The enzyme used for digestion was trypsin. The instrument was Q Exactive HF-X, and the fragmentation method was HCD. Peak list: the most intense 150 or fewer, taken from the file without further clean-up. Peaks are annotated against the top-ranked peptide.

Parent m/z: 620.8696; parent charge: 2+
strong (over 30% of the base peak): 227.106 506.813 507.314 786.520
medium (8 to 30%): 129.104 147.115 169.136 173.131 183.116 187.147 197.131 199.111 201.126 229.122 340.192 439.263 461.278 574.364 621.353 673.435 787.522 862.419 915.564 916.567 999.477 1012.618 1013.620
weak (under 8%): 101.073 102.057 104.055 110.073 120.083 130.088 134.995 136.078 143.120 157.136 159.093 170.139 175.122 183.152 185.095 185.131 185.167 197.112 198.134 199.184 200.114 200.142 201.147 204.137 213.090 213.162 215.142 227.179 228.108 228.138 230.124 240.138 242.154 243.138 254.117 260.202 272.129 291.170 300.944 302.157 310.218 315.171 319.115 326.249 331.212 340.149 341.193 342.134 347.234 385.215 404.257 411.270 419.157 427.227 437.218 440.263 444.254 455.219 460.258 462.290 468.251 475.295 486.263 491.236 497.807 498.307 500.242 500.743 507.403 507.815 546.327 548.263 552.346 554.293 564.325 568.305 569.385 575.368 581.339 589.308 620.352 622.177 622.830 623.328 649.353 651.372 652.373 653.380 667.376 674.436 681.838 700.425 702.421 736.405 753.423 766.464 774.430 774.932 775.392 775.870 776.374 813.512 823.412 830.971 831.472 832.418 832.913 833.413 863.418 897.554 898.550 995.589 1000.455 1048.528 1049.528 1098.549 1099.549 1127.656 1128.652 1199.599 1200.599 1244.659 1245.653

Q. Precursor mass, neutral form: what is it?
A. Multiplying (m/z − 1.00728) by 2 gives a neutral mass of 1239.725 Da.

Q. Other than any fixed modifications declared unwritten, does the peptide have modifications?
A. Negative.

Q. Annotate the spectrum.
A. 102.057 [immonium E] | 129.104 [y1-18] | 130.088 [y1-17] | 147.115 [y1] | 185.095 [internal DP-28] | 185.167 [internal LV-28] | 199.111 [internal PE-28] | 200.114 [internal PE-28 isotope] | 200.142 [internal LN-28] | 201.126 [a2] | 213.090 [internal DP] | 213.162 [internal LV] | 215.142 [internal EL-28] | 227.106 [internal PE] | 228.108 [internal PE isotope] | 228.138 [internal LN] | 229.122 [b2] | 230.124 [b2 isotope] | 243.138 [internal EL] | 260.202 [y2] | 315.171 [internal LNS] | 326.249 [internal LVL] | 340.192 [internal PEL] | 341.193 [internal PEL isotope] | 342.134 [internal DPE] | 347.234 [y3] | 427.227 [a4] | 439.263 [internal PELV] | 440.263 [internal PELV isotope] | 444.254 [y4-17] | 455.219 [b4] | 461.278 [y4] | 497.807 [y9-18^2] | 498.307 [y9-18^2 isotope] | 506.813 [y9^2] | 507.314 [y9^2 isotope] | 507.815 [y9^2 2nd isotope] | 552.346 [internal PELVL] | 564.325 [y10^2] | 568.305 [b5] | 574.364 [y5] | 575.368 [y5 isotope] | 667.376 [b6] | 673.435 [y6] | 674.436 [y6 isotope] | 786.520 [y7] | 787.522 [y7 isotope] | 897.554 [y8-18] | 898.550 [y8-18 isotope] | 915.564 [y8] | 916.567 [y8 isotope] | 995.589 [y9-17] | 1012.618 [y9] | 1013.620 [y9 isotope] | 1127.656 [y10] | 1128.652 [y10 isotope]

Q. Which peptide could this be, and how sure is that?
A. {"IDPELVLNSLK": "firm"}

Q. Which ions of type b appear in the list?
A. b2, b4, b5 and b6.